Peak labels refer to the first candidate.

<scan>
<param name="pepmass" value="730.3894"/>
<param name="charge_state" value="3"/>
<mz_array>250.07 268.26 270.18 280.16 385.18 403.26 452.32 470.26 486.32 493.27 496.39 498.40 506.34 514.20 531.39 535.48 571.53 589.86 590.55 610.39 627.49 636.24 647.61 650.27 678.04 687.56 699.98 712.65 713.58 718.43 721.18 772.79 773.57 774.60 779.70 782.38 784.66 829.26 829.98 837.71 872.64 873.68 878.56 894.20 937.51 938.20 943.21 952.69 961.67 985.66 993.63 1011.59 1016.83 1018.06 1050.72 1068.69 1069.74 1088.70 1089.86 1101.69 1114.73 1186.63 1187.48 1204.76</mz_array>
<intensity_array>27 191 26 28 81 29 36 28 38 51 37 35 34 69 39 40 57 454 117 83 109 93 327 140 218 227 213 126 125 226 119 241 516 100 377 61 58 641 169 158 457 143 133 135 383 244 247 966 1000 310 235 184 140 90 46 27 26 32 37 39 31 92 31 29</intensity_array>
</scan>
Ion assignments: 268.26 [y2]; 496.39 [y4]; 610.39 [y5]; 773.57 [y6]; 872.64 [y7]; 985.66 [y8]; 589.86 [y10++]; 647.61 [y11++]; 837.71 [y14++]; 894.20 [y15++]; 937.51 [y16++]; 687.56 [y17+++]; 403.26 [b3]; 1011.59 [b8]; 506.34 [b8++]; 1068.69 [b9]; 1204.76 [b10]; 961.67 [b16++]; 385.18 [b3-H2O]; 498.40 [b4-H2O]; 627.49 [b5-H2O]; 878.56 [b7-H2O]; 993.63 [b8-H2O]; 699.98 [b12-H2O++]; 952.69 [b16-H2O++]; 774.60 [y6 isotope]; 873.68 [y7 isotope]
Likeliest peptide: EWSLEK(+8.01)DDGK(+8.01)LVYNIDLK(+8.01) (99%)
Calculated mass: 2188.1478 Da; Share of listed intensity explained: 61%; Bonds covered: 13 of 17; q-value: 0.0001; Source protein: Uncharacterized protein (NWMN_0364, A0A0H3K685); Measured neutral mass: 2188.146 Da; Order taken from the database: E5-D7, I15-D16, L17-K18

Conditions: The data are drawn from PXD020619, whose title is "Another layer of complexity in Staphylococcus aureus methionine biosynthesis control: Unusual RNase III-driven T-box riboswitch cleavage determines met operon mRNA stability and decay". organism=Staphylococcus aureus subsp. aureus str. Newman. Conditions of this sample: strain: Newman; material: cells; medium: chemically defined medium without methionine; treatment: methionine addition after methionine deprivation; dose: 10 mM methionine. Protease: trypsin. Expect fragment mass errors of up to 0.5 m/z.